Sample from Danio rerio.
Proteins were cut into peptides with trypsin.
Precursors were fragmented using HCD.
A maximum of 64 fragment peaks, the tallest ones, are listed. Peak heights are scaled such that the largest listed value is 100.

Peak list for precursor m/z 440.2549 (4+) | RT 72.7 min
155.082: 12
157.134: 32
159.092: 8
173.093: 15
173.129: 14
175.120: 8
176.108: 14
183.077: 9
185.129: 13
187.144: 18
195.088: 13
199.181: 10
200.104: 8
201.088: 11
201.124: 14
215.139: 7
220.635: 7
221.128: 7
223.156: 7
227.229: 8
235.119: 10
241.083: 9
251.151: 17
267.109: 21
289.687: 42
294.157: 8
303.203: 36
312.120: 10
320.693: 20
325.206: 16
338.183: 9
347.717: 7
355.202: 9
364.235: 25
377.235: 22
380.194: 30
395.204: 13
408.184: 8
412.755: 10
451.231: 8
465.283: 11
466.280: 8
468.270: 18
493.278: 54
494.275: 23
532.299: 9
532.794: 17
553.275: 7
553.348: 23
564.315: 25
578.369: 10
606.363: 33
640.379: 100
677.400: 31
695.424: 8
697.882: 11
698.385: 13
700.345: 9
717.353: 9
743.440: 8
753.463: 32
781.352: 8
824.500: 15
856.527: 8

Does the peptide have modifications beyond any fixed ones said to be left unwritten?
No, there is none to report.

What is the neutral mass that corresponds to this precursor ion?
The m/z less the proton mass (1.00728), all multiplied by 4, is 1756.990 Da.

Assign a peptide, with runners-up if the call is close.
#1 ILHELAQEALSIHGVK | high, 99%

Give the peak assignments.
int(LA-CO) 157.134 | int(EA-CO) 173.093 | int(LS-CO) 173.129 | int(EA-H2O) 183.077 | int(LA) 185.129 | int(HG) 195.088 | a2 199.181 | int(AQ) 200.104 | int(EA) 201.088 | int(LS) 201.124 | y4++ 220.635 | int(LH-CO) 223.156 | int(LH) 251.151 | int(HE) 267.109 | int(HGV) 294.157 | y3 303.203 | y6++ 320.693 | int(SIH) 338.183 | b3 364.235 | y7++ 377.235 | int(LHE) 380.194 | int(SIHG) 395.204 | y8++ 412.755 | int(HELA) 451.231 | a4 465.283 | y9-H2O++ 468.270 | b4 493.278 | y10-H2O++ 532.299 | y10-NH3++ 532.794 | y5 553.348 | a5 578.369 | b5 606.363 | y6 640.379 | b6 677.400 | y13++ 697.882 | y13++ 13C 698.385 | y7 753.463 | y8 824.500

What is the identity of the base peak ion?
The signal at m/z 640.379 is annotated y6: the last 6 residues (SIHGVK), charge 1+.

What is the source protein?
Delta-1-pyrroline-5-carboxylate synthase (aldh18a1, A0A8M3B4R7), residues 520 to 535.